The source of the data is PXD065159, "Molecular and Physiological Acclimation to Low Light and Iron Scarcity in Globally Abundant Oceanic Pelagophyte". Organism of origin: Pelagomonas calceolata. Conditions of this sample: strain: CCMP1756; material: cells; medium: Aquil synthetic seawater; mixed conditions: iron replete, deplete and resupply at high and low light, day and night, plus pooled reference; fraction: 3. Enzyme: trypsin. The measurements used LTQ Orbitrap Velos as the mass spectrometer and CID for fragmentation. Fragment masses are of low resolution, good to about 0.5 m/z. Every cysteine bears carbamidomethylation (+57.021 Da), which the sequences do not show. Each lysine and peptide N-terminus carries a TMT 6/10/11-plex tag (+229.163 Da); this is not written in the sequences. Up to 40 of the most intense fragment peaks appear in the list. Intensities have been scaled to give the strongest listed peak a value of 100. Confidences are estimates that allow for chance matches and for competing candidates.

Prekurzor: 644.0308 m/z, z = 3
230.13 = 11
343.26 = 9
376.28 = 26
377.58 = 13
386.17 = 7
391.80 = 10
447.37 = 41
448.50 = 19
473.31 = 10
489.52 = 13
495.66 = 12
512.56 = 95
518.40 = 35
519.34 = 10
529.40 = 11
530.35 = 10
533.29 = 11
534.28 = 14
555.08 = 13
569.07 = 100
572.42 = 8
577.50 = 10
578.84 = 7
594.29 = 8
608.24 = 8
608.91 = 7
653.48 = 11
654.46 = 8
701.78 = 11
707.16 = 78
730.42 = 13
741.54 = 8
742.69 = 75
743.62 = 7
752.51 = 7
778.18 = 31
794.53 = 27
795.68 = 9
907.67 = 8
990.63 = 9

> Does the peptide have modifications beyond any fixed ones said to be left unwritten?
No, none to report.

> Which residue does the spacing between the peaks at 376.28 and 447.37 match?
A gap of 71.09 fits alanine (A), residue mass 71.04.

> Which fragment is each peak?
- 376.28: y1
- 391.80: b6^2
- 447.37: y2
- 512.56: b8^2
- 518.40: y3
- 519.34: y3+i
- 569.07: b9^2
- 608.24: b4-H2O
- 707.16: b11^2
- 742.69: b12^2
- 778.18: b13^2
- 794.53: y5
- 795.68: y5+i
- 907.67: y6

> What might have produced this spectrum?
GSHDGVLQLFEAAK - 0.99